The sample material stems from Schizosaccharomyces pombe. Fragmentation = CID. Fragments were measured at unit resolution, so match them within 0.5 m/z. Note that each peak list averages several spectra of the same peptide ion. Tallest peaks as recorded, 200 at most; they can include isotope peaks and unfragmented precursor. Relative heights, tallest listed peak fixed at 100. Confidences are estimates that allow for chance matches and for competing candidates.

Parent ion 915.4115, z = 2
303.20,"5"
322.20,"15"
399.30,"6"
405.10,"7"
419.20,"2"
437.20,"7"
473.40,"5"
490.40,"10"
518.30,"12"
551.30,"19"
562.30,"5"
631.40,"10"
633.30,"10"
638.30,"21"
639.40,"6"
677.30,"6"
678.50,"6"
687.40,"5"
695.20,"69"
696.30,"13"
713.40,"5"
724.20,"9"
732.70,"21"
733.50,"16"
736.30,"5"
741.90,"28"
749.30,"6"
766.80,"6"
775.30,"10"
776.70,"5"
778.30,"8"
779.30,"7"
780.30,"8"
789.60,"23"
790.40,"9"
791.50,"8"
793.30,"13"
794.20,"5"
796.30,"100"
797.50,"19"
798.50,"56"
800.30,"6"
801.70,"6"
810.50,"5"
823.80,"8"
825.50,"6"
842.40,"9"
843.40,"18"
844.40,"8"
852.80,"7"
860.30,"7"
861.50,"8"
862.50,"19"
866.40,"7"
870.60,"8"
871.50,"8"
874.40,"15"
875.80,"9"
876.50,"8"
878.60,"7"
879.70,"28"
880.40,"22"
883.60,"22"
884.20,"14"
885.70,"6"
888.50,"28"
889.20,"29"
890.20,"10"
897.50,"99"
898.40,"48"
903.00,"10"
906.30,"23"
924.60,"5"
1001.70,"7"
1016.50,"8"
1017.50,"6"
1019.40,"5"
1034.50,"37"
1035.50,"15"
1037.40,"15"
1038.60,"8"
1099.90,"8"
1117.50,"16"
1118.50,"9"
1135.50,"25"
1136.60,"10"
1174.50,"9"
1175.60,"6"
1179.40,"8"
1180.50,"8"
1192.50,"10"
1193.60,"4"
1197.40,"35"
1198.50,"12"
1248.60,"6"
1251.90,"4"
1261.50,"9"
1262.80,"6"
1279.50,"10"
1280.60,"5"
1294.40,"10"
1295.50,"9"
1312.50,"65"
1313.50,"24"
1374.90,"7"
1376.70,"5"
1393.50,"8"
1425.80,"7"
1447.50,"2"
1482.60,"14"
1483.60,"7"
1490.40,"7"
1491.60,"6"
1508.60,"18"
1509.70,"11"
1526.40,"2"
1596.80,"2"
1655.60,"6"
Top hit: AYLGIDC(cam)LQTGSNDM(ox)R
Match confidence: secure
Lower-ranked matches: none
PTMs: carbamidomethylation on C7 and oxidation on M15
Chemical formula: C74H120N22O28S2
Theoretical neutral mass: 1828.8084 Da
Matched intensity: 50%
Backbone bonds with an ion: 13 of 15
Source protein: T-complex protein 1 subunit epsilon (cct5, Q9UTM4)
Order not fixed by the main ion series: A1-Y2, L8-Q9
Peak identities: 796.30 [y7] | 695.20 [y6] | 1312.50 [y11] | 798.50 [y14(2+)] | 1034.50 [b9] | 1197.40 [y10] | 741.90 [y13(2+)] | 1135.50 [b10] | 1313.50 [y11 M+1] | 638.30 [y5] | 551.30 [y4] | 1508.60 [b14] | 1117.50 [b10-H2O] | 1035.50 [b9 M+1] | 1037.40 [y9] | 322.20 [y2] | 1482.60 [y13] | 696.30 [y6 M+1] | 793.30 [b7] | 1198.50 [y10 M+1] | 518.30 [b5] | 1509.70 [b14 M+1] | 1192.50 [b11] | 1136.60 [b10 M+1] | 633.30 [b6] | 1279.50 [b12] | 775.30 [b7-H2O] | 1261.50 [b12-H2O] | 1174.50 [b11-H2O] | 1016.50 [b9-H2O] | 1393.50 [b13] | 1038.60 [y9 M+1] | 778.30 [y7-H2O] | 1179.40 [y10-H2O] | 1483.60 [y13 M+1] | 405.10 [b4] | 437.20 [y3] | 677.30 [y6-H2O] | 1655.60 [b15] | 639.40 [y5 M+1] | 794.20 [b7 M+1] | 1019.40 [y9-H2O] | 713.40 [y12(2+)] | 1376.70 [b13-NH3] | 1280.60 [b12 M+1] | 1193.60 [b11 M+1] | 419.20 [y3-H2O]